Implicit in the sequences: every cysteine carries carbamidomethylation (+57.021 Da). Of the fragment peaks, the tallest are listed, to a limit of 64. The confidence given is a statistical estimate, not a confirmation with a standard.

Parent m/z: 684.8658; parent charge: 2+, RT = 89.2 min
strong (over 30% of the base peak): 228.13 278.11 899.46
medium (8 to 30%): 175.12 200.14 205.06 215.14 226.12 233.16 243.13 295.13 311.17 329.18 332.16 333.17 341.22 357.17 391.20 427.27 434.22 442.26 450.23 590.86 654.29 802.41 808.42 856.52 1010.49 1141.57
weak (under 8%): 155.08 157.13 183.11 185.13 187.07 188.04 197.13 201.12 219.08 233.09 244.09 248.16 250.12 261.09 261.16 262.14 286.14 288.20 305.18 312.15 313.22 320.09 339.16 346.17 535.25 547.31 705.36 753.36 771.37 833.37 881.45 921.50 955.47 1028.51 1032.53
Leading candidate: GGILEPPGICEVK
Match confidence: 0.99
Mods: only the fixed ones; Calculated mass: 1367.7119 Da; Error: +3.8 ppm; Explained intensity: 31%; Backbone bonds with an ion: 6 of 12; Neutral mass: 1367.717 Da
Peak assignments: [(535.25, "y4"), (705.36, "y6"), (802.41, "y7"), (899.46, "y8"), (450.23, "y8^2+"), (1028.51, "y9"), (228.13, "b3"), (341.22, "b4"), (881.45, "y8-H2O"), (1010.49, "y9-H2O"), (200.14, "a3"), (313.22, "a4"), (654.29, "PPGICE internal")]

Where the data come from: The protease here was trypsin. The mass spectrometer used for acquisition was Q Exactive.